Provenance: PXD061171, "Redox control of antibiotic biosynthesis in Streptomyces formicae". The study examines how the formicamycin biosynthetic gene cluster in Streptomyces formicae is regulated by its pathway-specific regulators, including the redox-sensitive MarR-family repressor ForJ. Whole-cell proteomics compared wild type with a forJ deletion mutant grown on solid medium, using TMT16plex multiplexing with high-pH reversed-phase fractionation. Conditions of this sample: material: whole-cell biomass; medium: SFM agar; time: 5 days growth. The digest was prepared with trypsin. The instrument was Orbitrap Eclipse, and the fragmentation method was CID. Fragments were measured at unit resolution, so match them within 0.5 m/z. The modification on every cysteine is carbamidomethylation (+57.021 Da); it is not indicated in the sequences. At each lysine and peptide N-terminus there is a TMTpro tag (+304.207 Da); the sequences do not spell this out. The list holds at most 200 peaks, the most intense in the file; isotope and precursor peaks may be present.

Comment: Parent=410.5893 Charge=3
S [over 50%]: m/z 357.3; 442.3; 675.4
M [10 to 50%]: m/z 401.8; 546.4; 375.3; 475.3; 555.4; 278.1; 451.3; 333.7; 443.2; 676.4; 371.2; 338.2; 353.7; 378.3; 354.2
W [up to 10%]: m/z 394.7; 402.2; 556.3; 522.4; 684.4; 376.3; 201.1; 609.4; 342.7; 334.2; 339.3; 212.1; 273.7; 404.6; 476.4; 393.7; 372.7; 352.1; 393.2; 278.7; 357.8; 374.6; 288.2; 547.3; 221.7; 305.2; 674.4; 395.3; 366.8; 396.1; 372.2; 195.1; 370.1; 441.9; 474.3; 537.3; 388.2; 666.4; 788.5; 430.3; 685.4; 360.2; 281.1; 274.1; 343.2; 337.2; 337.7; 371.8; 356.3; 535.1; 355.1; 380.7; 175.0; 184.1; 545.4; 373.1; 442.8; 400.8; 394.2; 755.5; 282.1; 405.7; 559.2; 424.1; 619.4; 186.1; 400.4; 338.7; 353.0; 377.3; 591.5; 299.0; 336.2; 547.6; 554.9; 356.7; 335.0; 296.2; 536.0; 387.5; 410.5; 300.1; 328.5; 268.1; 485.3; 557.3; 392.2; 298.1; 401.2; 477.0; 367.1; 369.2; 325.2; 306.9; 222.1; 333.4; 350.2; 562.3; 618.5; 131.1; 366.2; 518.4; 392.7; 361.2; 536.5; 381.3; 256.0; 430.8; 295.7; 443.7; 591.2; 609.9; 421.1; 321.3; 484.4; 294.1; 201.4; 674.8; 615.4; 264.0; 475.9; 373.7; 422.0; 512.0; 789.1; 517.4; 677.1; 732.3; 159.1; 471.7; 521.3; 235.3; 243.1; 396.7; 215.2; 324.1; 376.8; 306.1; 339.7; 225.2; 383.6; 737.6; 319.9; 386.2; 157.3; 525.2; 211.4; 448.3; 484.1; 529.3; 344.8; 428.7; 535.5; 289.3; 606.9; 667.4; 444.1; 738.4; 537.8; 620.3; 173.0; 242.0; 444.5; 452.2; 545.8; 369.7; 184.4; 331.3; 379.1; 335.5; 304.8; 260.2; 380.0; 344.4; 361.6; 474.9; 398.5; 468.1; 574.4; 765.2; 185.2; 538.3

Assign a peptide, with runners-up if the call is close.
LGAELPRAV
Reliability: 0.95
Could also be: none

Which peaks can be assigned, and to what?
221.7 = y4^2+ | 278.1 = y5^2+ | 333.7 = y6-H2O^2+ | 338.2 = b4^2+ | 378.3 = y7^2+ | 394.7 = b5^2+ | 442.3 = y4 | 475.3 = b2 | 546.4 = b3 | 547.3 = b3 isotope | 555.4 = y5 | 556.3 = y5 isotope | 675.4 = b4 | 676.4 = b4 isotope | 684.4 = y6 | 685.4 = y6 isotope | 788.5 = b5

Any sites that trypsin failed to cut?
1, namely after R7.